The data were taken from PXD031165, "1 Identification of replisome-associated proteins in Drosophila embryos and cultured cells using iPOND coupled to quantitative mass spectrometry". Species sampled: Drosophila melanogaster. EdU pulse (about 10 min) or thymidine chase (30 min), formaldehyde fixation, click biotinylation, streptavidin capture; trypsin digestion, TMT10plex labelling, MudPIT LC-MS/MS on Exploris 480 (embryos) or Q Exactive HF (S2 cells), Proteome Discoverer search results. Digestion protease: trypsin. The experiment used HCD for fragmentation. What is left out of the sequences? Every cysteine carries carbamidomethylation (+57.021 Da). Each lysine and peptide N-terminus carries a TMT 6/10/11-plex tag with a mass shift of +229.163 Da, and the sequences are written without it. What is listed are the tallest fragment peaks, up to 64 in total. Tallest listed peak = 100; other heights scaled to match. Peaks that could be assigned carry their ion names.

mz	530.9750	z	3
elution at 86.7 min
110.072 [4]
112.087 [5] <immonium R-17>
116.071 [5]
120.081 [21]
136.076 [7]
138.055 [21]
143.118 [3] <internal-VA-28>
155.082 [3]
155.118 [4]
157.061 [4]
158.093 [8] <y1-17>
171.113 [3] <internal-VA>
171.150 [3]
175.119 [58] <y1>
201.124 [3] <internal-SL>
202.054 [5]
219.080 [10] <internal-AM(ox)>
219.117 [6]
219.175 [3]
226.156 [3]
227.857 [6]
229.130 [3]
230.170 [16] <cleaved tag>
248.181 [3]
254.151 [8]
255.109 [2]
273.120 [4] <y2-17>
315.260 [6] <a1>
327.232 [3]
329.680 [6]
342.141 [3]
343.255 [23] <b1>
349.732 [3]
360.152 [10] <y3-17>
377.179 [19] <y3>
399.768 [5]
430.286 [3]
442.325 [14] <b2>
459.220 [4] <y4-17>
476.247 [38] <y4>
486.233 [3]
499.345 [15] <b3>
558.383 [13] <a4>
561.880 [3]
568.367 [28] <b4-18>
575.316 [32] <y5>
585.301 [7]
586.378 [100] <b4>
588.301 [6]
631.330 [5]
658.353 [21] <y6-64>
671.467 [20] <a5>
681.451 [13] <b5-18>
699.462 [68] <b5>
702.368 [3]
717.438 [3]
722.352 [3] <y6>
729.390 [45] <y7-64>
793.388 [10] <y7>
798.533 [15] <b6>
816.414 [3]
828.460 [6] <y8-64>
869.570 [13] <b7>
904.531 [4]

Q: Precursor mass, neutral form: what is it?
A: Evaluating 3 × (m/z − 1.00728) gives 1589.903 Da.

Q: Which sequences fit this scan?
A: LVGSLVAM(ox)VVSDR 99%